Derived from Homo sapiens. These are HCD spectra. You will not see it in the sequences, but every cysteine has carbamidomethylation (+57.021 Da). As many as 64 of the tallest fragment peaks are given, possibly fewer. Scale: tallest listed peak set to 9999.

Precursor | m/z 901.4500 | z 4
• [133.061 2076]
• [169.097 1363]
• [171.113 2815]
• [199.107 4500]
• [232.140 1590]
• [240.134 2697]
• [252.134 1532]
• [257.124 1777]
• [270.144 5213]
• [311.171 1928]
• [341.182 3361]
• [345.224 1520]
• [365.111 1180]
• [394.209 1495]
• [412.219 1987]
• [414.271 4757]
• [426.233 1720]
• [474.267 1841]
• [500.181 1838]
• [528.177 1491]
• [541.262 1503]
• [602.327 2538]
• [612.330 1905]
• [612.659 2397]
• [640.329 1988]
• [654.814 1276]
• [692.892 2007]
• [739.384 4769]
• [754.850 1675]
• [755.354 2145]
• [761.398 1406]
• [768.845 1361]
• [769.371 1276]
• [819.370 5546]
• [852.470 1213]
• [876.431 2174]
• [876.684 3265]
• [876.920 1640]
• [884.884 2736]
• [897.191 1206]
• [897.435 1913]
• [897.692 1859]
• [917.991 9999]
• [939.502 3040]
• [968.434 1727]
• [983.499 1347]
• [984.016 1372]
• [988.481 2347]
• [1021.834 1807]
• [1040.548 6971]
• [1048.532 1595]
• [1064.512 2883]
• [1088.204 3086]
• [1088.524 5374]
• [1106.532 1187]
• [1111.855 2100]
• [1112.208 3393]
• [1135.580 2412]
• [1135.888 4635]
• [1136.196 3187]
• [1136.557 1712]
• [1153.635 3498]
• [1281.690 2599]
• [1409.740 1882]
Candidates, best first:
1. [Acetyl]-TPAAAEVPREDSNAGEMPSLQQQITSLHQELGR, 0.90
Calculated mass: 3601.7431 Da
Error: +7.7 ppm
Cleavages seen: 14 of 32
Neutral mass: 3601.771 Da
Order not shown by the fragments: T1-G15, P18-Q21, G32-R33
Fragment ions:
  232.140 y2
  240.134 int. PAA
  311.171 int. PAAA
  345.224 y3
  426.233 int. PSLQ
  474.267 y4
  602.327 y5
  612.330 y16+++
  612.659 y16+++ 13C
  739.384 y6
  754.850 b15++
  755.354 b15++ 13C
  819.370 b16++
  852.470 y7
  884.884 b17++
  897.191 p-NH3++++
  897.435 p-NH3++++ 13C
  897.692 p-NH3++++ 13C2
  917.991 y16++
  939.502 y8
  968.434 b19-NH3++
  983.499 y17++
  1040.548 y9
  1153.635 y10
  1281.690 y11
  1409.740 y12